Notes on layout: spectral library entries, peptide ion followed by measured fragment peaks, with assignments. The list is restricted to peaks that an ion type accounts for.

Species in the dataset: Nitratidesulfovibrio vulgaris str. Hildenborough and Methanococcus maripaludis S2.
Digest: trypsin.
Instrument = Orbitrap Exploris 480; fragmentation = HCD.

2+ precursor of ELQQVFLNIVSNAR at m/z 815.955
1260.696 : 18 = y11
1132.660 : 22 = y10
1033.584 : 73 = y9
1016.540 : 10 = y9-NH3
886.521 : 28 = y8
773.426 : 33 = y7
622.339 : 100 = y11-NH3²⁺
546.302 : 18 = y5
481.243 : 13 = b4-H2O
447.233 : 18 = y4
353.181 : 16 = b3-H2O
215.140 : 18 = a2
175.120 : 20 = y1
120.081 : 34 = Imm-F
102.055 : 11 = a1
101.071 : 20 = Imm-Q
Confidence in the match: 99%

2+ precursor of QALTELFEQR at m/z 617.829
1106.596 : 18 = y9
1035.552 : 79 = y8
922.466 : 100 = y7
821.419 : 68 = y6
692.376 : 76 = y5
638.353 : 5 = b6-H2O
608.823 : 97 = precursor-H2O²⁺
579.292 : 62 = y4
562.265 : 4 = y4-NH3
525.272 : 9 = b5-H2O
432.222 : 20 = y3
397.212 : 15 = b4-NH3
344.182 : 6 = LTE internal
313.188 : 19 = b3
303.179 : 26 = y2
296.161 : 12 = b3-NH3
295.179 : 12 = b3-H2O
261.161 : 5 = LF internal
233.167 : 4 = LF-CO internal
231.098 : 12 = TE internal
215.141 : 8 = LT internal
213.088 : 7 = TE-H2O internal
200.104 : 27 = b2
187.145 : 10 = LT-CO internal
183.077 : 6 = b2-NH3
182.093 : 27 = b2-H2O
175.120 : 19 = y1
172.109 : 27 = a2
120.081 : 21 = Imm-F
101.072 : 9 = a1
Confidence in the match: 99%